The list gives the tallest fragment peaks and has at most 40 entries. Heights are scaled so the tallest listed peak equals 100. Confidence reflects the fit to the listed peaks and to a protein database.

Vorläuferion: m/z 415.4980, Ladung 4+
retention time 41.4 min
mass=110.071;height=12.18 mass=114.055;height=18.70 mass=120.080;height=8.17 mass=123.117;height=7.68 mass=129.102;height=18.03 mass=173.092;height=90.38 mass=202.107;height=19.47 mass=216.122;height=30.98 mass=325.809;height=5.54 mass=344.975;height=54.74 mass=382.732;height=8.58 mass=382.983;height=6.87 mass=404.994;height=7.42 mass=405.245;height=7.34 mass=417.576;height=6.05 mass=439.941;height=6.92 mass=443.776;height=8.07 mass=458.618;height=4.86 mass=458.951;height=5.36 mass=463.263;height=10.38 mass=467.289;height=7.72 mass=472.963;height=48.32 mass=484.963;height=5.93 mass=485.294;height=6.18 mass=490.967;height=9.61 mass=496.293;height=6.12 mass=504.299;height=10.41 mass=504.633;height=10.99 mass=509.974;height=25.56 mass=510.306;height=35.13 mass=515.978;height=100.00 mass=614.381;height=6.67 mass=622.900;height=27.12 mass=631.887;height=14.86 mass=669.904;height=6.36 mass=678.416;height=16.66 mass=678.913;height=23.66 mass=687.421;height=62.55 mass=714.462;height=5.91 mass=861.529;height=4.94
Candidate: [Acetyl]-AEVRKFTKRLSKPG
Probability: 90%
Close rivals: none
Mods: acetylation on the N-terminus; Elemental formula: C74H127N23O20; Calculated monoisotopic mass: 1657.9628 Da; Explained intensity: 36%; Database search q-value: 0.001; From protein: Dedicator of cytokinesis protein 11 (DOCK11, Q5JSL3); Position in protein: 2-15; Precursor neutral mass: 1657.963 Da; Residues whose order the peaks leave open: R4-F6, T7-K12, P13-G14
Identified fragments: 114.055 -> b1, 120.080 -> imm(F), 173.092 -> y2, 439.941 -> y11(3+), 443.776 -> y8(2+), 472.963 -> y12(3+), 515.978 -> y13(3+)

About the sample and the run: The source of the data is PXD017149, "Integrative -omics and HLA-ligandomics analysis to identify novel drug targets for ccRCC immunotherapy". The specimen is from Homo sapiens. HLA ligandomics of clear cell renal cell carcinoma tumors, paired non-tumor kidney tissue and benign tissues was used to find tumor-exclusive HLA-presented peptides. These were intersected with ccRCC-enriched pathway genes from transcriptomics to propose immunotherapy targets. Conditions of this sample: material: tumor tissue; clinical group: clear cell renal cell carcinoma; extract: HLA class II peptides (Tü39 and L243 immunoprecipitation). These peptides were analyzed without prior protease digestion. For these measurements the instrument was LTQ Orbitrap and fragmentation was done by HCD.